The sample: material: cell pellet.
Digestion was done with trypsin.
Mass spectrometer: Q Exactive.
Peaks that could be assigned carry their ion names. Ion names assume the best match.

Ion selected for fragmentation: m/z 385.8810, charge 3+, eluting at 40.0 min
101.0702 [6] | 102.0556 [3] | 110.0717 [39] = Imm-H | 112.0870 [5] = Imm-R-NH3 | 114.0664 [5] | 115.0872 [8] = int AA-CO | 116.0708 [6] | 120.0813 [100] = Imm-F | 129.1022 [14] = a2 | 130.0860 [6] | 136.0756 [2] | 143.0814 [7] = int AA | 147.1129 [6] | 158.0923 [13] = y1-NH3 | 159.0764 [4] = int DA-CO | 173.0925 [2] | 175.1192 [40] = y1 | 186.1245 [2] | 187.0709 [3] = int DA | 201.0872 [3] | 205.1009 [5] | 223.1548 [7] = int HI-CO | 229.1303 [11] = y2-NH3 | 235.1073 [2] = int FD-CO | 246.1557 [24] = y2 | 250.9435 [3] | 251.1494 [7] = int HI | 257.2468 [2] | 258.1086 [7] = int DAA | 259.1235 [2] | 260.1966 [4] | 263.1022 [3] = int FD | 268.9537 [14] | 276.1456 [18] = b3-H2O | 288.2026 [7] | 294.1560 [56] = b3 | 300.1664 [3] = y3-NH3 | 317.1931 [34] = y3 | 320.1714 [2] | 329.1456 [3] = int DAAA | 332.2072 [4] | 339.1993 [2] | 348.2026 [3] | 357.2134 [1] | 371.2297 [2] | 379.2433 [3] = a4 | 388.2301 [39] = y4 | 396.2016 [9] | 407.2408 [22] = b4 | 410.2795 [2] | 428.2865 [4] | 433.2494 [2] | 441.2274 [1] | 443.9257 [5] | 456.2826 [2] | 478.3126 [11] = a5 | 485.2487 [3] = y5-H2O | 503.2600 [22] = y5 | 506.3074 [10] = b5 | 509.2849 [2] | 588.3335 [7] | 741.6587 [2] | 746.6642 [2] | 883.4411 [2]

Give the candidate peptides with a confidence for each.
1. GVHIVFDAAAR [99%]

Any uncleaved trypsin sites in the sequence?
Zero.